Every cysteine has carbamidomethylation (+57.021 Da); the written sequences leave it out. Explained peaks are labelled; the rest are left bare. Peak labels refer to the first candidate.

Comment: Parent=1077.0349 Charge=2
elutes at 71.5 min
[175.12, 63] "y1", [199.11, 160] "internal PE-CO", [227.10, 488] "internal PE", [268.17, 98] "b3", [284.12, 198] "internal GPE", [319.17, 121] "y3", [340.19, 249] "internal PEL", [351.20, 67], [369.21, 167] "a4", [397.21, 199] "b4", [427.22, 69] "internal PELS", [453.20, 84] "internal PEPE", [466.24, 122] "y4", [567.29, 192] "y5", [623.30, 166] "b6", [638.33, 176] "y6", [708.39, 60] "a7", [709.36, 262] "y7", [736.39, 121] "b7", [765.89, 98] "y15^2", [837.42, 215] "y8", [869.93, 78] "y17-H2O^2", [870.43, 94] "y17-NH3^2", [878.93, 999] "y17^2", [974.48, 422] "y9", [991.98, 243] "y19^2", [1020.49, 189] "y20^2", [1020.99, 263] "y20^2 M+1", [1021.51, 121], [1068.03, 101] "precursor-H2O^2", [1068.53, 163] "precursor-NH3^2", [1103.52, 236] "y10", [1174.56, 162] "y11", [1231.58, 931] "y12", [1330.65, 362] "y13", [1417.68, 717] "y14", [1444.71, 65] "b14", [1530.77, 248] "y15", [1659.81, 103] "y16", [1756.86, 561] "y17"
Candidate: LGPEPELSVGAEHQAATFSGR
How sure: 0.99
Monoisotopic mass: 2152.0549 Da | Backbone bonds with an ion: 19 of 20 | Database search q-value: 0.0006 | Taxon: Mus musculus | Observed mass: 2152.055 Da

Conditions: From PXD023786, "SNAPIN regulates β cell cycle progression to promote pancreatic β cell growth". Species: Mus musculus. Sample conditions: strain: Min6; material: pancreatic beta cell line cells; treatment: anti-Flag pull-down; extract: Flag immunoprecipitation eluate. Enzyme used for proteolysis: trypsin. Precursors were fragmented using HCD; instrument: Orbitrap Fusion Lumos.